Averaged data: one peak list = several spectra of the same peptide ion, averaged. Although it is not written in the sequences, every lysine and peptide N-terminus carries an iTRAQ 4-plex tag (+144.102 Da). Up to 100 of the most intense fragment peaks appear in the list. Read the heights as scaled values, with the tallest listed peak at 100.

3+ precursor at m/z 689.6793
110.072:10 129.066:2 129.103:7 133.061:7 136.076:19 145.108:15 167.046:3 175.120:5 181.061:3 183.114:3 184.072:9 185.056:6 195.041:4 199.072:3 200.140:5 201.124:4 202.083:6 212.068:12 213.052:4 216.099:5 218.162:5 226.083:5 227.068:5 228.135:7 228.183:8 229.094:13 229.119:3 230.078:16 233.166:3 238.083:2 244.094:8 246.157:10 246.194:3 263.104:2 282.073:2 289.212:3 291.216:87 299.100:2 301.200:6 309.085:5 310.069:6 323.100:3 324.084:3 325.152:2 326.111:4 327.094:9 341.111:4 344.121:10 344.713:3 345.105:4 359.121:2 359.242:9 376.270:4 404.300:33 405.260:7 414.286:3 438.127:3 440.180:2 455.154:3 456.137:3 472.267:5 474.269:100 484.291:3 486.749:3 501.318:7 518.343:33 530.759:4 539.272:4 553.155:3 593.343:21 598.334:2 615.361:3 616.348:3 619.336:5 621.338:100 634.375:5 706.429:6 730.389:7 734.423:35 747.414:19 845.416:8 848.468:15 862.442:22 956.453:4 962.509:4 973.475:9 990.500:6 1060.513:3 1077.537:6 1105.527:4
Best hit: TLDFINNDQDNDNLK
Confidence: 0.99
Mods: only the fixed ones
Formula: C82[13C]6H139N23[15N]2O32
Calculated mass: 2066.0160 Da
Share of listed intensity explained: 74%
Bond coverage: 13 of 14
Protein match: Bifunctional glucose-6-phosphate 1-dehydrogenase/6-phosphogluconolactonase (GluPho, Q8IKU0)
Protein's organism: Plasmodium falciparum
Assignments:
m/z 145.108: intact tag
m/z 200.140: IN-CO internal
m/z 201.124: LD-CO internal
m/z 202.083: ND-CO internal
m/z 216.099: DQ-CO internal
m/z 218.162: a1
m/z 228.135: IN internal
m/z 229.094: NN internal
m/z 229.119: LD internal
m/z 230.078: ND internal
m/z 244.094: DQ internal
m/z 246.157: b1
m/z 263.104: DF internal
m/z 291.216: y1
m/z 344.121: NND internal
m/z 345.105: DND internal
m/z 359.121: DQD internal
m/z 359.242: b2
m/z 404.300: y2
m/z 474.269: b3
m/z 486.749: y7-H2O++
m/z 501.318: y3-NH3
m/z 518.343: y3
m/z 593.343: a4
m/z 615.361: y4-H2O
m/z 616.348: y4-NH3
m/z 621.338: b4
m/z 706.429: a5
m/z 730.389: y5-NH3
m/z 734.423: b5
m/z 747.414: y5
m/z 845.416: y6-NH3
m/z 848.468: b6
m/z 862.442: y6
m/z 962.509: b7
m/z 973.475: y7-NH3
m/z 990.500: y7
m/z 1060.513: b8-NH3
m/z 1077.537: b8
m/z 1105.527: y8

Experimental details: The sample analysed here came from Plasmodium falciparum. The fragments were produced by HCD.